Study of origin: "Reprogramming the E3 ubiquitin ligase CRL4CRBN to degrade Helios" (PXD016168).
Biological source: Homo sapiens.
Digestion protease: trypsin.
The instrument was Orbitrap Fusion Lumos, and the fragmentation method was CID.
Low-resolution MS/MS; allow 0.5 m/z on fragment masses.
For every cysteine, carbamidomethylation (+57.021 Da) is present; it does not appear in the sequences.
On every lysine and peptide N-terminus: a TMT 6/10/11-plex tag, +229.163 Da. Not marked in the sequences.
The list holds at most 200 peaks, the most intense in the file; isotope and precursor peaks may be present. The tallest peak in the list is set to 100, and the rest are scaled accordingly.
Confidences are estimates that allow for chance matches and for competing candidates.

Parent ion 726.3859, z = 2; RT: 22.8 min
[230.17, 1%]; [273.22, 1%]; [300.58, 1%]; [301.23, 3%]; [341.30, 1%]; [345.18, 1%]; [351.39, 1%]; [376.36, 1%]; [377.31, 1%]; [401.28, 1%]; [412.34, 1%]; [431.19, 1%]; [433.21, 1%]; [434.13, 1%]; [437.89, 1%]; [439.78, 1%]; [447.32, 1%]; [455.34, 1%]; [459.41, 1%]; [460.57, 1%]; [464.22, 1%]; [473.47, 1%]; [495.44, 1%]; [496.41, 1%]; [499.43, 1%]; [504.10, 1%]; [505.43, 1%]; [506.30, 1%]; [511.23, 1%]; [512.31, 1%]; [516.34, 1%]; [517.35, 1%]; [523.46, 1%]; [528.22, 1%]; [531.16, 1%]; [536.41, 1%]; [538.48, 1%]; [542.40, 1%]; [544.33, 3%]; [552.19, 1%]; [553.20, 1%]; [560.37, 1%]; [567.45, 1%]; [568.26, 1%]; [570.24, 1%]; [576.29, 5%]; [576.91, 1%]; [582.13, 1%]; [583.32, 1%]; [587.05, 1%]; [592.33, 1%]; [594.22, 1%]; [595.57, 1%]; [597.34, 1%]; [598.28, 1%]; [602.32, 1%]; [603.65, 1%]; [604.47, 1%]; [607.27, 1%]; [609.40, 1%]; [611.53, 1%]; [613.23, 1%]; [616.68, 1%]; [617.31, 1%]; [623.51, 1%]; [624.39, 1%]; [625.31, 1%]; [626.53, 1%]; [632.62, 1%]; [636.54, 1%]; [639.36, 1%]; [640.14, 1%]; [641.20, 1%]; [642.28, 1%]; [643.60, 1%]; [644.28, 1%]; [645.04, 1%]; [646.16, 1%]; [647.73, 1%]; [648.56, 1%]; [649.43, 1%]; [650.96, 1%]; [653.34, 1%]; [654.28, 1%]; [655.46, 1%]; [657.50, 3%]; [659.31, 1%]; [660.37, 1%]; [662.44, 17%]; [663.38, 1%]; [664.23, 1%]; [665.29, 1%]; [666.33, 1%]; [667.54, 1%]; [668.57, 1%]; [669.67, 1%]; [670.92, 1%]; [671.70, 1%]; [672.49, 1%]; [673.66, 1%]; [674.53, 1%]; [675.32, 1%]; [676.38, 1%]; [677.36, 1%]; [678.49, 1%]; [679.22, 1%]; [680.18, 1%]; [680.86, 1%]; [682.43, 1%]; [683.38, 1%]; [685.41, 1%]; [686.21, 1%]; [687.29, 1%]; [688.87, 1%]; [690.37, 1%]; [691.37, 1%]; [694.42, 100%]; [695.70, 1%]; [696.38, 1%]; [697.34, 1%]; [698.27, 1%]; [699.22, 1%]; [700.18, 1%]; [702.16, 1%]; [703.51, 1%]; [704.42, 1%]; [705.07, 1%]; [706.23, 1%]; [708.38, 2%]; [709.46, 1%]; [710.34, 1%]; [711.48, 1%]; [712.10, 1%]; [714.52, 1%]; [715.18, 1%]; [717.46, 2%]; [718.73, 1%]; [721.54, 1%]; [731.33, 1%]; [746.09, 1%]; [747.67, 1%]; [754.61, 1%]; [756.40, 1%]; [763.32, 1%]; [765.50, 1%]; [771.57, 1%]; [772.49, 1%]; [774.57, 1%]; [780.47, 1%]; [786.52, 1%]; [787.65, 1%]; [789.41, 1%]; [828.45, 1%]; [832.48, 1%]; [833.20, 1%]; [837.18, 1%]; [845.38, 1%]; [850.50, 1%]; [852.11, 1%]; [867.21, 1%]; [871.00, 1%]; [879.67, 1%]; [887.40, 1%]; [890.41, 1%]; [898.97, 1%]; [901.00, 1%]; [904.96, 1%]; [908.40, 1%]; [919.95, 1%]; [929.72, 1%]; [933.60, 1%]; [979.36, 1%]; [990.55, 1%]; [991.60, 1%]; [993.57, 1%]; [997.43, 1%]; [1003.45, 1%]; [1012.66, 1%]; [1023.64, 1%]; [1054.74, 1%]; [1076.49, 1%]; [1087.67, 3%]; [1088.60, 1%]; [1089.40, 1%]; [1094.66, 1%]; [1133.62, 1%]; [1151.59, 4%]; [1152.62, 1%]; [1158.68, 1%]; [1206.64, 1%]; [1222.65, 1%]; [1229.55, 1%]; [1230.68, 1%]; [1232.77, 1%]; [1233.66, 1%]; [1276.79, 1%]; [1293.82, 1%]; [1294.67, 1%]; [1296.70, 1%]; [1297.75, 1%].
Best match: APGM(+15.99)EPTM(+15.99)K
Est. probability: 60%
Fragment ions: b1 = 301.23 | y8++ = 576.29 | y8 = 1151.59 | y8 isotope = 1152.62